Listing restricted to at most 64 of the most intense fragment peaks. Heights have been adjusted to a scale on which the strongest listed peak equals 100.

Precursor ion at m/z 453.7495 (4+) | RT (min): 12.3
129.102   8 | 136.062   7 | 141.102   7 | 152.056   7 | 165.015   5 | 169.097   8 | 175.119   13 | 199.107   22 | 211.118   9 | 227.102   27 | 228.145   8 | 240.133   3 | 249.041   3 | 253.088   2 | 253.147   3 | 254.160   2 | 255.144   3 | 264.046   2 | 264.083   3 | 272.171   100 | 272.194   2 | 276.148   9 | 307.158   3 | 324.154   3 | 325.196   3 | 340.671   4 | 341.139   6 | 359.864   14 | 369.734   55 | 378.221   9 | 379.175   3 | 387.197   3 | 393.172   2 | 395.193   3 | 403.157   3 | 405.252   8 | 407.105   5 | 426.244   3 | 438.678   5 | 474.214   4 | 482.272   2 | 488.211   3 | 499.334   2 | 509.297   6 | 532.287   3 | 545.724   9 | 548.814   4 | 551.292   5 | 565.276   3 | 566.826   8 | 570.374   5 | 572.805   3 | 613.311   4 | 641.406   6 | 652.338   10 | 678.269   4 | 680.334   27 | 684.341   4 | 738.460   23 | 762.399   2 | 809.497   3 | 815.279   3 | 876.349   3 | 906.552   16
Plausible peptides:
- ARPEPEPEPAPAAKPVR [80%]
- ARPEPEPEPAPAAKVPR [20%]
Peak identities (best match):
y1: 175.12
y4: 499.33
y5: 570.37
y6: 641.41
y7: 738.46
y7++: 369.73
y8: 809.50
y8++: 405.25
y9: 906.55
y11++: 566.83
y11+++: 378.22
b2: 228.15
b3: 325.20
b5: 551.29
b5++: 276.15
b6: 680.33
b6++: 340.67
y10-H2O++: 509.30
b2-NH3: 211.12
a6: 652.34
int. PA-CO: 141.10
int. PA: 169.10
int. PE-CO: 199.11
int. PE: 227.10
int. APA: 240.13
int. RP: 254.16
int. PEP: 324.15
int. PEPA: 395.19

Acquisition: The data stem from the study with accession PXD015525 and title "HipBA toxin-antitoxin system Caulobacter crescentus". The sample was prepared from Caulobacter vibrioides NA1000. Sample conditions: strain: NA1000; material: cells; genotype: wild type; time: exponential phase; medium: PYE; extract: SCX fraction, IMAC phosphopeptide enrichment. Cleaved with trypsin. Acquisition details: instrument Q Exactive, fragmentation HCD.